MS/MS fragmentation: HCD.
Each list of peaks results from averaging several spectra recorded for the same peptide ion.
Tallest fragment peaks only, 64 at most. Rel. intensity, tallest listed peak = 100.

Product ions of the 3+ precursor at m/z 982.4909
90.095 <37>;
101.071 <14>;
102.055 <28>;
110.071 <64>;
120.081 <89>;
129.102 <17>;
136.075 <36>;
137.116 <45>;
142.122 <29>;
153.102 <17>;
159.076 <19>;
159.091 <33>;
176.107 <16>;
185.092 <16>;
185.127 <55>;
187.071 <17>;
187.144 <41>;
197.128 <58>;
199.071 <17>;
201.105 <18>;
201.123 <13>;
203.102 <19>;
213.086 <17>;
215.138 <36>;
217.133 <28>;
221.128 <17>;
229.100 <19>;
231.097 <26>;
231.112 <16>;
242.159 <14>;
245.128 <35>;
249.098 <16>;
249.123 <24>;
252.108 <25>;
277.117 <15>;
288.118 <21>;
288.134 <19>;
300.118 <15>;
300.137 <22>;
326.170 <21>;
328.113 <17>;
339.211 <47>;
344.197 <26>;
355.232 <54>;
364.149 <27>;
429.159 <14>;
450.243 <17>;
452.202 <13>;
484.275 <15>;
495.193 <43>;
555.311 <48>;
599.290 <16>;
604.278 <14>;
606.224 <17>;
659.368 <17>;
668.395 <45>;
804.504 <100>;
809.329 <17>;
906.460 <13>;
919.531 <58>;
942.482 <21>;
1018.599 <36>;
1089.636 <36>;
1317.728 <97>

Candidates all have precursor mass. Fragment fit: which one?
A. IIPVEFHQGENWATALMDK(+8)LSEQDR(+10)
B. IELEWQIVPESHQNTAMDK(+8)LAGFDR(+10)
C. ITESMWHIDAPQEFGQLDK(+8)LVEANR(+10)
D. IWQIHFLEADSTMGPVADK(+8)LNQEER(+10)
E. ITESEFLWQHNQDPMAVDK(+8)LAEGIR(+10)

Answer: E
b and y ions that find a matching peak: 1 for A, 2 for B, 2 for C, 1 for D and 13 for E.

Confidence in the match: 99%
Peak identities:
y(1) 185.127
y(3) 355.232
y(4) 484.275
y(5) 555.311
y(6) 668.395
y(7) 804.504
y(8) 919.531
y(9) 1018.599
y(10) 1089.636
y(12) 1317.728
y(12)²⁺ 659.368
y(16)²⁺ 906.460
b(2) 215.138
b(2)-H2O 197.128
b(3)-H2O 326.170
a(2) 187.144
internal EG-CO 159.076
internal DP-CO 185.092
internal EG 187.071
internal PM-CO 201.105
internal TE-CO 203.102
internal DP 213.086
internal PM 229.100
internal TE 231.097
internal EF-CO 249.123
internal HN 252.108
internal EF 277.117
internal PMA 300.137
internal SEF 364.149
internal WQH 452.202
internal HNQD 495.193
immonium Q 101.071
immonium E 102.055
immonium H 110.071
immonium F 120.081
immonium W 159.091